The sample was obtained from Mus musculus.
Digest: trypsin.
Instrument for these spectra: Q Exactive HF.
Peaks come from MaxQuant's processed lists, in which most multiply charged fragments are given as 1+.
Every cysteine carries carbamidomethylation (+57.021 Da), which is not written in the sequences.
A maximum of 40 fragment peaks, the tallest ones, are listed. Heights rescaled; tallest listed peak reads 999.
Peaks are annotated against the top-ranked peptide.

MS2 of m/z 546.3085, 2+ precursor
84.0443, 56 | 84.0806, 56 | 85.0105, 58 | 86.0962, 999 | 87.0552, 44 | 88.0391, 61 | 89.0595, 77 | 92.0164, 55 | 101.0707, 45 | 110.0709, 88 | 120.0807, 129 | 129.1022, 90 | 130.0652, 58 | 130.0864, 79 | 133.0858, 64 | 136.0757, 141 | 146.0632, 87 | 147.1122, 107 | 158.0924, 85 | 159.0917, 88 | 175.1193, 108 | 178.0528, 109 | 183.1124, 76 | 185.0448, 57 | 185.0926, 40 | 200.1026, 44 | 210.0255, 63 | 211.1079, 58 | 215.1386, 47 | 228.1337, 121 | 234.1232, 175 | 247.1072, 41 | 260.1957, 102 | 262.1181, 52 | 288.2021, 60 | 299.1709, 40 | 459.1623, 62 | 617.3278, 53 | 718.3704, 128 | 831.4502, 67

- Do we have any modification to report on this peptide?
  No.

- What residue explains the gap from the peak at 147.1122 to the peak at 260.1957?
  Here the gap is 113.0835, a match for leucine or isoleucine (L/I) with its residue mass of 113.0841.

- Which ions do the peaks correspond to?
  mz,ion
84.0443,imm E-H2O
84.0806,imm K-NH3
86.0962,imm L/I
87.0552,imm N
101.0707,imm Q
129.1022,y1-H2O
130.0864,y1-NH3
136.0757,imm Y
147.1122,y1
200.1026,internal AQ
211.1079,b2-NH3
228.1337,b2
260.1957,y2
299.1709,b3

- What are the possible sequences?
  INAQYLELK 95%

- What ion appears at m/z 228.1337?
  The peak at m/z 228.1337 is the ion b2, which here means the first 2 residues (IN), charge 1+.

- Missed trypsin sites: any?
  No site was missed.

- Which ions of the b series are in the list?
  b2 and b3.